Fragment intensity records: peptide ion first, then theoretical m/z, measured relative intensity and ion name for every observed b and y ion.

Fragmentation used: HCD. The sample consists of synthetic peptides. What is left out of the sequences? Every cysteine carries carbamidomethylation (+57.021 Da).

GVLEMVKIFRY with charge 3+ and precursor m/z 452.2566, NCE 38
-----
157.097/25 <b2>
182.081/1 <y1>
270.181/3 <b3>
338.182/9 <y2>
363.719/20 <y5²⁺>
413.253/9 <y6²⁺>
478.773/15 <y7²⁺>
485.251/47 <y3>
509.294/2 <b9²⁺>
543.294/14 <y8²⁺>
598.335/83 <y4>
599.836/11 <y9²⁺>
726.430/100 <y5>
825.498/49 <y6>
956.539/38 <y7>
1085.581/11 <y8>
-----

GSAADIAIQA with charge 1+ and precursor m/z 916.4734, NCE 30
-----
216.098/7 <b3>
218.114/29 <y2>
287.135/26 <b4>
331.198/7 <y3>
402.162/48 <b5>
515.246/44 <b6>
586.283/100 <b7>
699.367/16 <b8>
-----

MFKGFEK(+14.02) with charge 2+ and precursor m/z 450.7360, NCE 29
-----
161.128/14 <y1>
279.116/9 <b2>
290.171/6 <y2>
311.682/20 <y5²⁺>
385.216/35 <y6²⁺>
437.239/6 <y3>
464.233/1 <b4>
494.261/85 <y4>
622.356/100 <y5>
769.424/61 <y6>
-----

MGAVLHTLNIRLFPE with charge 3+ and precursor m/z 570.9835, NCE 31
-----
148.060/6 <y1>
189.069/26 <b2>
245.113/89 <y2>
260.106/17 <b3>
305.163/2 <b6²⁺>
331.187/7 <y5²⁺>
355.686/2 <b7²⁺>
359.175/5 <b4>
392.182/6 <y3>
472.259/2 <b5>
603.842/11 <b11²⁺>
609.318/3 <b6>
620.346/28 <y10²⁺>
660.384/23 <b12²⁺>
661.367/14 <y5>
676.888/14 <y11²⁺>
726.422/9 <y12²⁺>
733.919/43 <b13²⁺>
761.941/21 <y13²⁺>
774.451/7 <y6>
782.445/14 <b14²⁺>
790.451/100 <y14²⁺>
888.494/19 <y7>
1001.578/17 <y8>
1102.625/28 <y9>
1239.684/13 <y10>
1352.769/2 <y11>
-----

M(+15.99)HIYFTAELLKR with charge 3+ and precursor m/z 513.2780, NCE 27
-----
175.119/20 <y1>
265.195/30 <y4²⁺>
285.102/50 <b2>
303.214/30 <y2>
329.716/20 <y5²⁺>
365.235/40 <y6²⁺>
398.186/40 <b3>
405.186/20 <b6²⁺>
415.758/30 <y7²⁺>
416.298/60 <y3>
489.293/20 <y8²⁺>
505.226/10 <b8²⁺>
529.382/80 <y4>
561.249/40 <b4>
570.824/80 <y9²⁺>
627.366/100 <y10²⁺>
658.425/80 <y5>
695.896/30 <y11²⁺>
708.317/40 <b5>
729.462/60 <y6>
809.365/20 <b6>
830.509/30 <y7>
880.402/20 <b7>
1009.445/20 <b8>
-----

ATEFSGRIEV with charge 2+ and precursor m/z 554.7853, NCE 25
-----
118.086/18 <y1>
173.092/57 <b2>
247.129/9 <y2>
302.135/32 <b3>
330.687/5 <y6²⁺>
360.213/4 <y3>
375.182/4 <b7²⁺>
404.222/5 <y7²⁺>
431.725/3 <b8²⁺>
449.203/11 <b4>
468.743/12 <y8²⁺>
496.246/17 <b9²⁺>
516.314/4 <y4>
519.267/13 <y9²⁺>
536.235/6 <b5>
573.336/45 <y5>
660.367/96 <y6>
749.358/8 <b7>
807.436/100 <y7>
862.442/14 <b8>
936.479/60 <y8>
991.484/13 <b9>
1037.526/2 <y9>
-----

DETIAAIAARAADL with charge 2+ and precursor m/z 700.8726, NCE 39
-----
132.102/7 <y1>
245.077/100 <b2>
247.129/12 <y2>
346.124/69 <b3>
459.209/6 <b4>
530.246/7 <b5>
545.304/12 <y5>
601.283/3 <b6>
616.341/27 <y6>
687.378/64 <y7>
800.462/43 <y8>
871.500/58 <y9>
942.537/94 <y10>
1012.542/3 <b10>
1055.621/16 <y11>
1083.579/2 <b11>
1154.616/2 <b12>
1156.668/6 <y12>
1269.643/2 <b13>
-----

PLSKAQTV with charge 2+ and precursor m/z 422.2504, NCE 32
-----
118.086/23 <y1>
211.144/38 <b2>
219.134/40 <y2>
298.176/12 <b3>
313.187/4 <b6²⁺>
347.193/9 <y3>
363.711/12 <b7²⁺>
418.230/3 <y4>
426.271/13 <b4>
497.308/11 <b5>
546.325/15 <y5>
625.367/11 <b6>
633.357/100 <y6>
726.414/8 <b7>
746.441/61 <y7>
-----

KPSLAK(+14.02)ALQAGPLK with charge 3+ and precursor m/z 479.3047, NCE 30
-----
147.113/10 <y1>
157.097/1 <b3²⁺>
226.155/3 <b2>
357.250/3 <y3>
414.271/3 <y4>
476.303/5 <b9²⁺>
485.308/4 <y5>
540.332/12 <b11²⁺>
562.364/5 <y11²⁺>
588.859/4 <b12²⁺>
605.880/25 <y12²⁺>
613.367/2 <y6>
645.401/8 <b13²⁺>
654.406/100 <y13²⁺>
726.451/3 <y7>
797.488/5 <y8>
939.599/2 <y9>
1010.636/1 <y10>
1079.657/1 <b11>
-----

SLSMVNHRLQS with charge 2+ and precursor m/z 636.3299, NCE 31
-----
201.123/46 <b2>
288.155/45 <b3>
377.701/6 <y6²⁺>
419.196/9 <b4>
427.236/17 <y7²⁺>
463.237/14 <b8²⁺>
492.756/26 <y8²⁺>
503.294/23 <y4>
518.264/7 <b5>
519.779/13 <b9²⁺>
536.272/100 <y9²⁺>
583.809/39 <b10²⁺>
592.814/27 <y10²⁺>
640.353/32 <y5>
754.395/86 <y6>
769.366/7 <b7>
853.464/53 <y7>
984.504/21 <y8>
1071.536/57 <y9>
-----

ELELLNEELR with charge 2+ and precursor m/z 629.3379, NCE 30
-----
175.119/8 <y1>
243.134/35 <b2>
288.203/12 <y2>
372.177/22 <b3>
387.211/3 <y6²⁺>
417.246/11 <y3>
443.753/2 <y7²⁺>
485.261/7 <b4>
546.288/20 <y4>
660.331/100 <y5>
773.415/92 <y6>
886.499/58 <y7>
1015.542/55 <y8>
-----

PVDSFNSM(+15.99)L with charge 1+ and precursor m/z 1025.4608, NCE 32
-----
197.128/29 <b2>
279.137/25 <y2>
312.155/100 <b3>
366.169/23 <y3>
399.187/82 <b4>
480.212/12 <y4>
546.256/32 <b5>
627.281/5 <y5>
660.299/41 <b6>
714.313/4 <y6>
747.331/28 <b7>
894.366/7 <b8>
-----

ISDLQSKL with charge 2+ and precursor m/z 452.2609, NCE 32
-----
132.102/9 <y1>
201.123/31 <b2>
260.197/26 <y2>
316.150/31 <b3>
347.229/39 <y3>
395.719/2 <y7²⁺>
429.234/1 <b4>
475.287/18 <y4>
588.372/25 <y5>
703.398/31 <y6>
772.420/12 <b7>
790.430/100 <y7>
-----

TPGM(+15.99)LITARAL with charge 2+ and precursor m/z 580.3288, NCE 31
-----
199.108/16 <b2>
203.139/2 <y2>
256.129/9 <b3>
359.240/4 <y3>
403.165/17 <b4>
430.277/14 <y4>
452.768/3 <y8²⁺>
479.263/6 <b9²⁺>
514.781/5 <b10²⁺>
516.249/6 <b5>
529.805/100 <y10²⁺>
531.325/56 <y5>
629.333/7 <b6>
644.409/50 <y6>
757.493/43 <y7>
904.528/8 <y8>
961.550/27 <y9>
1058.603/2 <y10>
-----